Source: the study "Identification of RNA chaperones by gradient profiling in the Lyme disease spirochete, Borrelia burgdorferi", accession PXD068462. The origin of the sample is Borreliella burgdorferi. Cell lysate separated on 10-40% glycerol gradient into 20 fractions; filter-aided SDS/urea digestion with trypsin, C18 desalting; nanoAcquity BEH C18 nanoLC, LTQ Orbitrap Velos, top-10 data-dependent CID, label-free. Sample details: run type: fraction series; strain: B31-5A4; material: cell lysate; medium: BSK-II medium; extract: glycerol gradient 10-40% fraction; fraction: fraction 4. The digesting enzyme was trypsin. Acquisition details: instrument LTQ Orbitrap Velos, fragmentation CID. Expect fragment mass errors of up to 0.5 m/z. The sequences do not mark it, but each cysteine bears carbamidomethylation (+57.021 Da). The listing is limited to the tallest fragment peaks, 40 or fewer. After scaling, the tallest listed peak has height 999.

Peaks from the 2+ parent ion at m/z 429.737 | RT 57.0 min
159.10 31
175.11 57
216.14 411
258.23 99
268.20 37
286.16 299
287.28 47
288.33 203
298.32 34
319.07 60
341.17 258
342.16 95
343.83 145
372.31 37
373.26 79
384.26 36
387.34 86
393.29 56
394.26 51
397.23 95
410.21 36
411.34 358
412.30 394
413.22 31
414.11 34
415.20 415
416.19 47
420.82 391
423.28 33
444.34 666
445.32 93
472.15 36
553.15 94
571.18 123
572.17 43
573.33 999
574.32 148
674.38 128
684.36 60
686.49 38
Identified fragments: 175.11 = y1+ +R | 288.33 = y2+ +L | 387.34 = y3+ +V | 444.34 = y4+ +G | 573.33 = y5+ +E | 686.49 = y6+ +L | 343.83 = y6++ | 372.31 = y7++ +G | 286.16 = b3+ +DGL | 415.20 = b4+ +E | 472.15 = b5+ +G | 571.18 = b6+ +V | 684.36 = b7+ +L | 268.20 = b3-H2O+ | 397.23 = b4-H2O+ | 258.23 = a3+ | 420.82 = parent-H2O++ | 416.19 = b4+ M+1 | 445.32 = y4+ M+1 | 572.17 = b6+ M+1 | 574.32 = y5+ M+1
Leading candidate: DGLEGVLR (prob. 0.99)
Modified residues: none; Share of listed intensity explained: 65%; Backbone bonds with an ion: 7 of 7; Taxon: Borreliella burgdorferi; Measured neutral mass: 857.459 Da; Stretches of unproven order: none